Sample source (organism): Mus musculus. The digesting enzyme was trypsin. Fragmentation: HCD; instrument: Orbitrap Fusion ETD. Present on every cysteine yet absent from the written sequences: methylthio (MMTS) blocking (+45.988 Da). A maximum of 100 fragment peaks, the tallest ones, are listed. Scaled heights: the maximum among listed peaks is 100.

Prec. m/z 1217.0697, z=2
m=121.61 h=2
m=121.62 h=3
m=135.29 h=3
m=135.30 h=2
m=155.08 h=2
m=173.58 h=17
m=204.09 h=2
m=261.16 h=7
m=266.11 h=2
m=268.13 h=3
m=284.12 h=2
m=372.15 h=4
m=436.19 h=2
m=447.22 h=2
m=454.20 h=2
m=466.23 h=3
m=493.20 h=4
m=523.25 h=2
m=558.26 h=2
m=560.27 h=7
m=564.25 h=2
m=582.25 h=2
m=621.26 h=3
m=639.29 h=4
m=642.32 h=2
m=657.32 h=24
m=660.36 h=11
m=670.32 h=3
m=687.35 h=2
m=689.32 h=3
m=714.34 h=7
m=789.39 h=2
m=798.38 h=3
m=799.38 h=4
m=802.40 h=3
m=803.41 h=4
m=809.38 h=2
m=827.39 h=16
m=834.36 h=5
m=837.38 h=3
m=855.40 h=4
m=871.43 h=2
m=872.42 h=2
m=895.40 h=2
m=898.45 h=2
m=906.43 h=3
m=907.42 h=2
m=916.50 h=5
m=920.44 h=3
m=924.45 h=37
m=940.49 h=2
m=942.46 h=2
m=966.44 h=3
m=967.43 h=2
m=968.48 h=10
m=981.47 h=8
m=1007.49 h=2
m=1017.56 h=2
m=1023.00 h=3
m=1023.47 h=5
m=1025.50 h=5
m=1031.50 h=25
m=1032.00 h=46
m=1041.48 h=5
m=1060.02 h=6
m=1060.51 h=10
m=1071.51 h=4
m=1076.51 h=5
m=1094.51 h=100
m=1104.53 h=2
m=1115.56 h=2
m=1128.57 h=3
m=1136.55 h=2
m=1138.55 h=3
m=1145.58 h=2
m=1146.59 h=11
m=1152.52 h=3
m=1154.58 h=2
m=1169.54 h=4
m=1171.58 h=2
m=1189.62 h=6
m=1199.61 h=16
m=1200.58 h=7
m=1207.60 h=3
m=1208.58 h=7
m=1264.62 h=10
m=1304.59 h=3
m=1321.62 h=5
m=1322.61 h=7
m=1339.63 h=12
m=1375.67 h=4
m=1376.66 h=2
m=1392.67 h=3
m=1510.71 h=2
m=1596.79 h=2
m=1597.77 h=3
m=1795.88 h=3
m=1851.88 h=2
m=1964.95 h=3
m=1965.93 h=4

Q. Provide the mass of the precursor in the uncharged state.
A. With 1.00728 as the proton mass, (m/z − 1.00728) × 2 = 2432.125 Da.

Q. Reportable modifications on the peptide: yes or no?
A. Yes, the following: oxidation on P6, oxidation on P15, oxidation on P18 and oxidation on P21.

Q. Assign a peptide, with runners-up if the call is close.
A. GEQGPP[+15.9949]GPTGFQGLP[+15.9949]GPP[+15.9949]GPP[+15.9949]GEGGK
Estimated probability: 0.90

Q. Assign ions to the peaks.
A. 261.16 [y3], 447.22 [y5], 560.27 [y6], 657.32 [y7], 714.34 [y8], 827.39 [y9], 924.45 [y10], 981.47 [y11], 1094.51 [y12], 1207.60 [y13], 1264.62 [y14], 1392.67 [y15], 1596.79 [y17], 1851.88 [y20], 1964.95 [y21], 1031.50 [y22++], 1060.02 [y23++], 372.15 [b4], 582.25 [b6], 837.38 [b9], 1041.48 [b11], 1169.54 [b12], 1339.63 [b14], 809.38 [y9-H2O], 906.43 [y10-H2O], 907.42 [y10-NH3], 1076.51 [y12-H2O], 1375.67 [y15-NH3], 1023.00 [y22-NH3++], 564.25 [b6-H2O], 621.26 [b7-H2O], 1023.47 [b11-H2O], 1152.52 [b12-NH3], 1321.62 [b14-H2O], 1322.61 [b14-NH3], 155.08 [GP internal], 268.13 [GPP[+15.9949] internal], 454.20 [PP[+15.9949]GEG internal], 523.25 [PP[+15.9949]GPTG internal], 1032.00 [y22++ iso1], 1060.51 [y23++ iso1]

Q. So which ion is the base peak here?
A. m/z 1094.51 is labelled y12, which refers to the last 12 residues (PGPPGPPGEGGK), charge 1+.

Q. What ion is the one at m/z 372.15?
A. The peak at m/z 372.15 belongs to b4, i.e. the first 4 residues (GEQG), charge 1+.

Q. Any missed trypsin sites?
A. No, none.